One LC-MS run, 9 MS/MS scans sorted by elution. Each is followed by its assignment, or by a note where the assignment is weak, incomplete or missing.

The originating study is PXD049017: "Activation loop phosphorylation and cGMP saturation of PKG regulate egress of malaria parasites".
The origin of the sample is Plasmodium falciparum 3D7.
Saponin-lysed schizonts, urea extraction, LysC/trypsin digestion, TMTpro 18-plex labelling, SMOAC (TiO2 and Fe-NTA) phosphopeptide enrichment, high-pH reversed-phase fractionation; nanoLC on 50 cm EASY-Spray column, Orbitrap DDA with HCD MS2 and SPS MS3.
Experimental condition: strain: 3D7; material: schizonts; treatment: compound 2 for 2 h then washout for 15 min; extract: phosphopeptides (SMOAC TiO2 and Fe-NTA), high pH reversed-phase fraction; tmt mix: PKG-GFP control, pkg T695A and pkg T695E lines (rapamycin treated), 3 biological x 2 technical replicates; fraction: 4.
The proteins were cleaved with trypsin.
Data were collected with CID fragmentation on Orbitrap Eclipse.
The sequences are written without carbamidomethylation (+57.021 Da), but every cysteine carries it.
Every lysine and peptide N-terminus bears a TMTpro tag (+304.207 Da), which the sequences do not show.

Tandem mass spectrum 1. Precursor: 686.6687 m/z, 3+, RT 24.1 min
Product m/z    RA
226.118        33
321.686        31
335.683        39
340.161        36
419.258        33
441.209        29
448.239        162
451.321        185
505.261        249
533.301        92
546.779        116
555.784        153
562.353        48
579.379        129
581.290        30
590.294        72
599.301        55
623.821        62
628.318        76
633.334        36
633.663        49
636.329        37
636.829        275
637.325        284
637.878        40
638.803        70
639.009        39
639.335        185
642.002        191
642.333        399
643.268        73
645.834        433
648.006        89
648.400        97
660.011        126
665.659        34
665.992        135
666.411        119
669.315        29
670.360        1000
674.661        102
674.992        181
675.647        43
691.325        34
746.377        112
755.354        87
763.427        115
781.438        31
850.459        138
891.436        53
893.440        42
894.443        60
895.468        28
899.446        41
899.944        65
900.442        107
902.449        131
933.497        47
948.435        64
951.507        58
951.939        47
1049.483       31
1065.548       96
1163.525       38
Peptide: NNHPQNTSDS[Phospho]QK
Probability correct: 0.60
Other contenders: NNHPQNTS[Phospho]DSQK, 0.35
These differ only in where the modification sits.
Matched peaks, assuming the first:
- 451.321: y(1)
- 579.379: y(2)
- 746.377: y(3)
- 948.435: y(5)
- 1049.483: y(6)
- 1163.525: y(7)
- 419.258: b(1)
- 533.301: b(2)
- 670.360: b(3)
- 335.683: b(3)(2+)
- 895.468: b(5)
- 448.239: b(5)(2+)
- 505.261: b(6)(2+)
- 555.784: b(7)(2+)
- 599.301: b(8)(2+)
- 562.353: y(2)-NH3
- 648.400: y(3)-H3PO4
- 763.427: y(4)-H3PO4
- 850.459: y(5)-H3PO4
- 951.507: y(6)-H3PO4
- 1065.548: y(7)-H3PO4
- 645.834: y(9)-H3PO4(2+)
- 546.779: b(7)-H2O(2+)
- 590.294: b(8)-H2O(2+)
- 691.325: b(10)-H3PO4(2+)
- 755.354: b(11)-H3PO4(2+)
- 226.118: int PQ
- 340.161: int PQN
- 441.209: int PQNT
- 643.268: int PQNTSD

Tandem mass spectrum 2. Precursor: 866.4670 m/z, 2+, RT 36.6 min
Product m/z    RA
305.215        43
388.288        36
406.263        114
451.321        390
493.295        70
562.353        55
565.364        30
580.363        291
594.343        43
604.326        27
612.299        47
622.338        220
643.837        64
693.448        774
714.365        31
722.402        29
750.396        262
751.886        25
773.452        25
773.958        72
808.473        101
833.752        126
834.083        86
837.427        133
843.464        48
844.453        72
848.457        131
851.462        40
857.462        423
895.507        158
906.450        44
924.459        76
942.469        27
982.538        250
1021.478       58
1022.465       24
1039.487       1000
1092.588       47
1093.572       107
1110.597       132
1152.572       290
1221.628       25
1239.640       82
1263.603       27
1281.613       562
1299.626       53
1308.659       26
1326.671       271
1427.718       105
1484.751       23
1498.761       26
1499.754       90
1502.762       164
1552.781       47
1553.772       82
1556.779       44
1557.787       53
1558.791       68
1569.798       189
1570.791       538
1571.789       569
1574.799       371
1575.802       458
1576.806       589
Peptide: TSEQSSDIEK
Probability correct: 0.99
Calculated monoisotopic mass: 1730.9184 Da; Error: +0.6 ppm; Species: Plasmodium falciparum; Residues the ladder does not order: none
Matched peaks:
- 451.321: y(1)
- 580.363: y(2)
- 693.448: y(3)
- 808.473: y(4)
- 895.507: y(5)
- 982.538: y(6)
- 1110.597: y(7)
- 1239.640: y(8)
- 1326.671: y(9)
- 406.263: b(1)
- 493.295: b(2)
- 622.338: b(3)
- 750.396: b(4)
- 837.427: b(5)
- 924.459: b(6)
- 1039.487: b(7)
- 1152.572: b(8)
- 1281.613: b(9)
- 562.353: y(2)-H2O
- 1092.588: y(7)-H2O
- 1093.572: y(7)-NH3
- 1221.628: y(8)-H2O
- 1308.659: y(9)-H2O
- 604.326: b(3)-H2O
- 906.450: b(6)-H2O
- 1021.478: b(7)-H2O
- 1022.465: b(7)-NH3
- 1263.603: b(9)-H2O
- 594.343: a(3)
- 722.402: a(4)
- 857.462: parent-H2O(2+)
- 305.215: whole tag

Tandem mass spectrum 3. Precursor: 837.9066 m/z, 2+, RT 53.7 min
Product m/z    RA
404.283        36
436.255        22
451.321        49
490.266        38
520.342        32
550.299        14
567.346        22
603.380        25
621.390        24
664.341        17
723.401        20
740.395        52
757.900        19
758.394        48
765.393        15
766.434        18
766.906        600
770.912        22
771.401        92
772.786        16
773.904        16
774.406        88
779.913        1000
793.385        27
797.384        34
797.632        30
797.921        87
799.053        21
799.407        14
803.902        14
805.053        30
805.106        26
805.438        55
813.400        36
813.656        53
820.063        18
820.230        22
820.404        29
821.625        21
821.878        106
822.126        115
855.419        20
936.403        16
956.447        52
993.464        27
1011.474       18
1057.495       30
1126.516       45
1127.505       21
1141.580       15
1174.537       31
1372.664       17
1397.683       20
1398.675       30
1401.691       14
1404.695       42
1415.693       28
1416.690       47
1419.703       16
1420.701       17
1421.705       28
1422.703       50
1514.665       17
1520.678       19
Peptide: MNNEYTS[Phospho]K
Probability correct: 0.90
Calculated monoisotopic mass: 1673.7981 Da; Error: +0.3 ppm; Species: Plasmodium falciparum; Residues the ladder does not order: none
Matched peaks:
- 451.321: y(1)
- 1011.474: y(5)
- 436.255: b(1)
- 550.299: b(2)
- 664.341: b(3)
- 793.385: b(4)
- 956.447: b(5)
- 1057.495: b(6)
- 520.342: y(2)-H3PO4
- 621.390: y(3)-H3PO4
- 993.464: y(5)-H2O
- 1141.580: y(7)-H3PO4
- 1126.516: b(7)-H3PO4
- 765.393: a(4)

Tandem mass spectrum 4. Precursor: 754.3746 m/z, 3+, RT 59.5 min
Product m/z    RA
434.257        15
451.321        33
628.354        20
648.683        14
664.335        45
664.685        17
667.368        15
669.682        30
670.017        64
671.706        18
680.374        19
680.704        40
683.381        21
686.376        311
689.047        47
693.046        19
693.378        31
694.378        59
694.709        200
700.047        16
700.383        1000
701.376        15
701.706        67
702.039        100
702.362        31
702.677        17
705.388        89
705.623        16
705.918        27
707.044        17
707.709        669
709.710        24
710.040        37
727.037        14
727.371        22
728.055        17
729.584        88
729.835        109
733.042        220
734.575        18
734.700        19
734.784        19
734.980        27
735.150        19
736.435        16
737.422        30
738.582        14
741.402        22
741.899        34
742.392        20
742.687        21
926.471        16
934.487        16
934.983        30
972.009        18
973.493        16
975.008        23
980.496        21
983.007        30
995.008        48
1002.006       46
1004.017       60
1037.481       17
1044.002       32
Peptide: EM[Oxidation]TPEEIVNS[Phospho]RPFRR
Probability correct: 0.90
Calculated monoisotopic mass: 2260.0996 Da; Error: +1.0 ppm; Species: Plasmodium falciparum; Residues the ladder does not order: M2-E6, I7-R14
Matched peaks:
- 434.257: b(1)
- 1037.481: b(6)
- 1044.002: b(14)(2+)
- 628.354: y(10)-H3PO4(2+)
- 741.402: y(12)-H3PO4(2+)
- 664.335: b(3)-H2O
- 995.008: b(14)-H3PO4(2+)
- 733.042: parent-CH4SO(3+)
- 741.899: y(12)-H3PO4(2+) isotope

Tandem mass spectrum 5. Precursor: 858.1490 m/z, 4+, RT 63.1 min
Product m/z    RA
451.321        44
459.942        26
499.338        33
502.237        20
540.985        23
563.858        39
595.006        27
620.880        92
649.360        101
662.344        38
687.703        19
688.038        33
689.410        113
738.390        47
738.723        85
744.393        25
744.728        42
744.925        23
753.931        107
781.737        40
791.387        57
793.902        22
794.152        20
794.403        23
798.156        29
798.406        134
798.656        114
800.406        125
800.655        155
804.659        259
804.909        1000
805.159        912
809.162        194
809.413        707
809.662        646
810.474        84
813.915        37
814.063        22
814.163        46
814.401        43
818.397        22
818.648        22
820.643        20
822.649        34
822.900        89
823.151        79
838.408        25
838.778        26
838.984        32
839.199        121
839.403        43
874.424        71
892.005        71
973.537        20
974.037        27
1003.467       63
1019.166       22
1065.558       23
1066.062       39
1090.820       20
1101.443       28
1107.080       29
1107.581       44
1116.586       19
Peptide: NNEET[Phospho]ETS[Phospho]DYYIEHNENKK
Probability correct: 0.85
Other contenders: NNEET[Phospho]ET[Phospho]SDYYIEHNENKK, 0.10
These differ only in where the modification sits.
Calculated monoisotopic mass: 3428.5632 Da; Error: +1.1 ppm; Species: Plasmodium falciparum; Residues the ladder does not order: N1-E3, T5-E6, T7-S8, N17-K18
Matched peaks, assuming the first:
- 451.321: y(1)
- 499.338: y(3)(2+)
- 563.858: y(4)(2+)
- 620.880: y(5)(2+)
- 689.410: y(6)(2+)
- 459.942: y(6)(3+)
- 753.931: y(7)(2+)
- 810.474: y(8)(2+)
- 892.005: y(9)(2+)
- 595.006: y(9)(3+)
- 973.537: y(10)(2+)
- 649.360: y(10)(3+)
- 687.703: y(11)(3+)
- 662.344: b(3)
- 791.387: b(4)
- 1101.443: b(6)
- 744.925: y(7)-H2O(2+)
- 1065.558: y(12)-H3PO4(2+)
- 874.424: b(5)-H3PO4
- 1003.467: b(6)-H3PO4
- 688.038: y(11)(3+) isotope
- 974.037: y(10)(2+) isotope
- 1066.062: y(12)-H3PO4(2+) isotope

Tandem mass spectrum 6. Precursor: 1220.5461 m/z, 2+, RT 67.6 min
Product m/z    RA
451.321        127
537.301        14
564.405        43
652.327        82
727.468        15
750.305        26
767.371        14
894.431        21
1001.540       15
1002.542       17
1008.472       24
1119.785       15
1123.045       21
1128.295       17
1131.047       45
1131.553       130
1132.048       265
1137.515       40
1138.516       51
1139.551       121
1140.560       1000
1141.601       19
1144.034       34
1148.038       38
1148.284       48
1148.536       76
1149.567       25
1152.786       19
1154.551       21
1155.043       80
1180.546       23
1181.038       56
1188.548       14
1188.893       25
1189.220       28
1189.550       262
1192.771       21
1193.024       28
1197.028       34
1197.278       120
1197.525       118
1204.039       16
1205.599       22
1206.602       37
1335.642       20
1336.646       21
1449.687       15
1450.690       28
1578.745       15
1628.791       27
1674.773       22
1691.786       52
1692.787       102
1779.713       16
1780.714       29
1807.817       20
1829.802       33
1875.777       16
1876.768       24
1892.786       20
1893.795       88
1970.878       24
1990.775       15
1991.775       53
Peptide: S[Phospho]YDNQNEGM[Oxidation]CNYIK
Probability correct: 0.90
Calculated monoisotopic mass: 2439.0733 Da; Error: +1.8 ppm; Species: Plasmodium falciparum; Residues the ladder does not order: S1-D3, N4-E7, G8-M9, C10-N11
Matched peaks:
- 451.321: y(1)
- 564.405: y(2)
- 727.468: y(3)
- 1001.540: y(5)
- 1205.599: y(7)
- 750.305: b(3)
- 1131.553: y(6)-NH3
- 1141.601: y(7)-CH4SO
- 537.301: b(2)-H3PO4
- 652.327: b(3)-H3PO4
- 894.431: b(5)-H3PO4
- 1008.472: b(6)-H3PO4
- 1137.515: b(7)-H3PO4
- 1188.548: parent-CH4SO(2+)
- 1002.542: y(5) isotope
- 1138.516: b(7)-H3PO4 isotope

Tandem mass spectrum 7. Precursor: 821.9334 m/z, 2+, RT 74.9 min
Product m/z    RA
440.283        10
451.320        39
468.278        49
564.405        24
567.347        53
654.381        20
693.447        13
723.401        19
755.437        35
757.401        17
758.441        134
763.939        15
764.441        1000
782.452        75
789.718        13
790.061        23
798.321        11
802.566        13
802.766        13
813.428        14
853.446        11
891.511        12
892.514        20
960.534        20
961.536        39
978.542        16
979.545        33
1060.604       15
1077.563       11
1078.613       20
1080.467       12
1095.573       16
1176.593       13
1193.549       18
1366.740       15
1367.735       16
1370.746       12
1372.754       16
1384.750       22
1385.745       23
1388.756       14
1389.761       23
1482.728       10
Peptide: YVSS[Phospho]EELK
Probability correct: 0.90
Calculated monoisotopic mass: 1641.8512 Da; Error: +0.6 ppm; Species: Plasmodium falciparum; Residues the ladder does not order: S4-E5
Matched peaks:
- 451.320: y(1)
- 564.405: y(2)
- 693.447: y(3)
- 468.278: b(1)
- 567.347: b(2)
- 654.381: b(3)
- 891.511: y(5)-H3PO4
- 978.542: y(6)-H3PO4
- 723.401: b(4)-H3PO4
- 440.283: a(1)
- 813.428: parent-NH3(2+)

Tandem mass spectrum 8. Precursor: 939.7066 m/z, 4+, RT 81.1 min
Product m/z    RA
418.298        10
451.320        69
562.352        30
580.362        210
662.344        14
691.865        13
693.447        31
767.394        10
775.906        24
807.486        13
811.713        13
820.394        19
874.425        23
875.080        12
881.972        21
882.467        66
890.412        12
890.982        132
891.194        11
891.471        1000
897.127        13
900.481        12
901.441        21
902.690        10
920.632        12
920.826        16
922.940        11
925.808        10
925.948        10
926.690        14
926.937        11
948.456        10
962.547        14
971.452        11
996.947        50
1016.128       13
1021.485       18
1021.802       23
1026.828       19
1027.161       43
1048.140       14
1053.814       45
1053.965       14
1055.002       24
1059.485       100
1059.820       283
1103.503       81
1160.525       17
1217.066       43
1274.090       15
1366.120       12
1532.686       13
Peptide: REVSDLNTYS[Phospho]DNDVNVNINNSSNNIEK
Probability correct: 0.45
Other contenders: REVSDLNTY[Phospho]SDNDVNVNINNSSNNIEK, 0.40
These differ only in where the modification sits.
Species: Plasmodium falciparum
Matched peaks, assuming the first:
- 451.320: y(1)
- 580.362: y(2)
- 693.447: y(3)
- 807.486: y(4)
- 662.344: y(9)(2+)
- 775.906: y(11)(2+)
- 882.467: y(13)(2+)
- 691.865: b(9)(2+)
- 996.947: b(14)(2+)
- 1053.965: b(15)(2+)
- 1103.503: b(16)(2+)
- 1160.525: b(17)(2+)
- 1217.066: b(18)(2+)
- 1274.090: b(19)(2+)
- 562.352: y(2)-H2O
- 767.394: y(11)-NH3(2+)
- 1532.686: b(10)-NH3
- 1366.120: b(21)-NH3(2+)

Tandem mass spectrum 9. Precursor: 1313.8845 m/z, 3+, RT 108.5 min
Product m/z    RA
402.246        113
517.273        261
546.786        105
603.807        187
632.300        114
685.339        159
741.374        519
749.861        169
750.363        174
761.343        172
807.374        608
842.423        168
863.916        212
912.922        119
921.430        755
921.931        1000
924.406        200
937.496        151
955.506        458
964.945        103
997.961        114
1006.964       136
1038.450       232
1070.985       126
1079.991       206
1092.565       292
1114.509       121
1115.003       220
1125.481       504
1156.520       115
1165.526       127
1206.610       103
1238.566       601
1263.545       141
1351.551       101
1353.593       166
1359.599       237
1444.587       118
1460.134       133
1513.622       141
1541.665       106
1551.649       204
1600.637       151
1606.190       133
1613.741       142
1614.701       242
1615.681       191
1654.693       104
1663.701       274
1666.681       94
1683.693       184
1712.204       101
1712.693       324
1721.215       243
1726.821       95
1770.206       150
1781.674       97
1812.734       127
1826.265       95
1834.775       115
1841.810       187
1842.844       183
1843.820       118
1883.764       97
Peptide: FSSDTLHNYEDIDSTEST[Phospho]CDLSNYEDDLNR
Probability correct: 0.50
Other contenders: FSSDTLHNYEDIDSTES[Phospho]TCDLSNYEDDLNR, 0.50
These differ only in where the modification sits.
Species: Plasmodium falciparum
Matched peaks, assuming the first:
- 402.246: y(3)
- 517.273: y(4)
- 632.300: y(5)
- 761.343: y(6)
- 924.406: y(7)
- 1038.450: y(8)
- 1125.481: y(9)
- 1238.566: y(10)
- 1353.593: y(11)
- 1513.622: y(12)
- 1781.674: y(14)
- 741.374: b(4)
- 842.423: b(5)
- 955.506: b(6)
- 1092.565: b(7)
- 546.786: b(7)(2+)
- 1206.610: b(8)
- 603.807: b(8)(2+)
- 685.339: b(9)(2+)
- 749.861: b(10)(2+)
- 1613.741: b(11)
- 807.374: b(11)(2+)
- 1726.821: b(12)
- 863.916: b(12)(2+)
- 921.430: b(13)(2+)
- 964.945: b(14)(2+)
- 1079.991: b(16)(2+)
- 1351.551: b(20)(2+)
- 1712.204: b(26)(2+)
- 1683.693: y(14)-H3PO4
- 1812.734: y(15)-H3PO4
- 937.496: b(6)-H2O
- 912.922: b(13)-NH3(2+)
- 1006.964: b(15)-NH3(2+)
- 1070.985: b(16)-H2O(2+)
- 1114.509: b(17)-H2O(2+)
- 1115.003: b(17)-NH3(2+)
- 750.363: b(10)(2+) isotope
- 921.931: b(13)(2+) isotope
- 1712.693: b(26)(2+) isotope